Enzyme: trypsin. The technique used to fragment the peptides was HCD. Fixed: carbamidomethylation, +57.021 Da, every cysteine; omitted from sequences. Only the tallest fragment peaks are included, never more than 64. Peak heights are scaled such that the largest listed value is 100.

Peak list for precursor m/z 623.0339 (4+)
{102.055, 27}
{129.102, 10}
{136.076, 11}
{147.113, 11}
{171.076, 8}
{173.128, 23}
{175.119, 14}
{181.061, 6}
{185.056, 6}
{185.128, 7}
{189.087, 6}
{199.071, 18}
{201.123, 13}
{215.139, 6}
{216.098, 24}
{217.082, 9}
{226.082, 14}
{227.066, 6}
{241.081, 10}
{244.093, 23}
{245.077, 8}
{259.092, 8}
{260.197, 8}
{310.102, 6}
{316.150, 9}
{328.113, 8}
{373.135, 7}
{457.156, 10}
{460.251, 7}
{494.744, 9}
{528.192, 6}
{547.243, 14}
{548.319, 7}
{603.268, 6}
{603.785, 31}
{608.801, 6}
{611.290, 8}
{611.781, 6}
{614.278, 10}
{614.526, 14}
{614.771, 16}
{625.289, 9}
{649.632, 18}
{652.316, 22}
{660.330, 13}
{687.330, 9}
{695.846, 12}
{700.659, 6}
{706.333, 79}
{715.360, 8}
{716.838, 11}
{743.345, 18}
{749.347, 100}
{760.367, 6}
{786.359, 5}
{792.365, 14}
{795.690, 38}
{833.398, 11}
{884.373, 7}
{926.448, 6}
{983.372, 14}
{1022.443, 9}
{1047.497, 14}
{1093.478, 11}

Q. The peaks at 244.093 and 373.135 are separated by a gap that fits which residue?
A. The distance between the peaks is 129.042, which fits the residue mass of glutamate (E), 129.043.

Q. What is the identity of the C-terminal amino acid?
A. It is arginine (R).

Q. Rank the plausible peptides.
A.
1. NEEGLDRNEESLDRNEEGLDR, near certain

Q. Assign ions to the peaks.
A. 175.119 = y1, 460.251 = y4, 494.744 = y8^2, 608.801 = y10^2, 652.316 = y11^2, 716.838 = y12^2, 611.290 = y15^3, 649.632 = y16^3, 687.330 = y17^3, 706.333 = y18^3, 749.347 = y19^3, 792.365 = y20^3, 244.093 = b2, 373.135 = b3, 226.082 = b2-H2O, 227.066 = b2-NH3, 216.098 = a2, 173.128 = internal SL-CO, 189.087 = internal ES-CO, 199.071 = internal ES-H2O, 201.123 = internal SL, 217.082 = internal ES, 241.081 = internal EE-H2O, 259.092 = internal EE, 316.150 = internal SLD, 102.055 = immonium E

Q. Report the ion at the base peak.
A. The peak at m/z 749.347 belongs to y19^3, i.e. the last 19 residues (EGLDRNEESLDRNEEGLDR), charge 3+.

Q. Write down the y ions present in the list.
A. y1, y4, y8, y10, y11, y12, y15, y16, y17, y18, y19 and y20.

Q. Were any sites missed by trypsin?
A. 2 (after R7 and R14).

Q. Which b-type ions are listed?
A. b2 and b3.